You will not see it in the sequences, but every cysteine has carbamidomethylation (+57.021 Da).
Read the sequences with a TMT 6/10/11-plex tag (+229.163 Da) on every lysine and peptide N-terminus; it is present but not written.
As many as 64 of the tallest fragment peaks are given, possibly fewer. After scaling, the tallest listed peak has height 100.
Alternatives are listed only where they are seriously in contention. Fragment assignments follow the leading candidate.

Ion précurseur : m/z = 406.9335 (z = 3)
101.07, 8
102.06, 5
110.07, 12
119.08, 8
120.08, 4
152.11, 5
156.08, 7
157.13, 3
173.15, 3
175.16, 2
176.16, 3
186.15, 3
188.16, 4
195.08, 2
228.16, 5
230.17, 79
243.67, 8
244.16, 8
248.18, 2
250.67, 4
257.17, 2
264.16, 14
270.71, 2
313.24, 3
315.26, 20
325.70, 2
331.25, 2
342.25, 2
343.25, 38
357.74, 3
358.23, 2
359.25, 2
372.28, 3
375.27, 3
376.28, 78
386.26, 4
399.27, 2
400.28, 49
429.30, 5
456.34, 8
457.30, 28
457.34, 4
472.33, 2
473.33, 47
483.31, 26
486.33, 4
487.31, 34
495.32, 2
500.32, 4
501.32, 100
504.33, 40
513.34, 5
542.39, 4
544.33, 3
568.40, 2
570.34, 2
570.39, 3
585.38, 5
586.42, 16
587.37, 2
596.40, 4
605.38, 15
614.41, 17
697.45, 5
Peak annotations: 101.07 imm(Q) | 230.17 cleaved tag | 244.16 y2-NH3^2 | 315.26 a1 | 343.25 b1 | 359.25 y1-NH3 | 372.28 a2 | 376.28 y1 | 400.28 b2 | 473.33 a3 | 483.31 b3-H2O | 486.33 y2-H2O | 487.31 y2-NH3 | 501.32 b3 | 504.33 y2 | 586.42 a4 | 587.37 y3-H2O | 596.40 b4-H2O | 605.38 y3 | 614.41 b4 | 697.45 b5-H2O
Call: LGTLTQK 0.99
Molecular formula: C49[13C]8H101N11[15N]2O15
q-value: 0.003
Precursor neutral mass: 1217.779 Da

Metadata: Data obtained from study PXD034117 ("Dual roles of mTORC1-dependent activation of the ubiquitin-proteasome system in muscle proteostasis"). The sample derives from Mus musculus. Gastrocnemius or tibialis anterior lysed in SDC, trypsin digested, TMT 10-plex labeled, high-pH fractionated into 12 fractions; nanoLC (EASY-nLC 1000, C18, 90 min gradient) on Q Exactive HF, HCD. Protease: trypsin. Spectrometer: Q Exactive HF.